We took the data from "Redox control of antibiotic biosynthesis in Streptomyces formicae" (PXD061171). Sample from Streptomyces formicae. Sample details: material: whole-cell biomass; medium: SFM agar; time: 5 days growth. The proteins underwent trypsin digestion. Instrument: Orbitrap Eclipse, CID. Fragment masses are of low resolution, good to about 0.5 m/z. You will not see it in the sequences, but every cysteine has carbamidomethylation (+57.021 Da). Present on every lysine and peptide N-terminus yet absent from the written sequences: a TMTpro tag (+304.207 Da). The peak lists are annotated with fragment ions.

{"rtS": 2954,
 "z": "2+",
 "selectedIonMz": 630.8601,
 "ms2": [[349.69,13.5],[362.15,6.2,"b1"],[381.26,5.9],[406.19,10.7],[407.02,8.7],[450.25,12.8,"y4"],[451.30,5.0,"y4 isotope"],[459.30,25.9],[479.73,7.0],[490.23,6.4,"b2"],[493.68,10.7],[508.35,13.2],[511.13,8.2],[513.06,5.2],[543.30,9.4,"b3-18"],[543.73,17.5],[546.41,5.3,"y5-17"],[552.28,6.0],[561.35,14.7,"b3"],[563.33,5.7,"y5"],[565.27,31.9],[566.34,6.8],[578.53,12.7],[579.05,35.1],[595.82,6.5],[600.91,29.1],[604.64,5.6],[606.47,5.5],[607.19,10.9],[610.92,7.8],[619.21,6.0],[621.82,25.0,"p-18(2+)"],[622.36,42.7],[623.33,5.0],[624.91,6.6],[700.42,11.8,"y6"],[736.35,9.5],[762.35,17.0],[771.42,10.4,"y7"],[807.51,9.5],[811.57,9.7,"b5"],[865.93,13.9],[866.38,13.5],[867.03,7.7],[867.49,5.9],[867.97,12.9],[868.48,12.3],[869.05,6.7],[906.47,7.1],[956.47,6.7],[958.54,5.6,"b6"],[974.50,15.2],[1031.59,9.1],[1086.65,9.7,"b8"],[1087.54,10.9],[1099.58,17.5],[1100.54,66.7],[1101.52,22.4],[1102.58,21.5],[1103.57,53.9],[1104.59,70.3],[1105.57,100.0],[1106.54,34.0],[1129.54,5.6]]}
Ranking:
1) GQAHLFGAR | 0.99
Chemical formula: C50[13C]7H90N16[15N]2O14
Error: -0.2 ppm
Explained intensity: 13%
Cleavages seen: 7 of 8
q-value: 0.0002
Order not shown by the fragments: G7-A8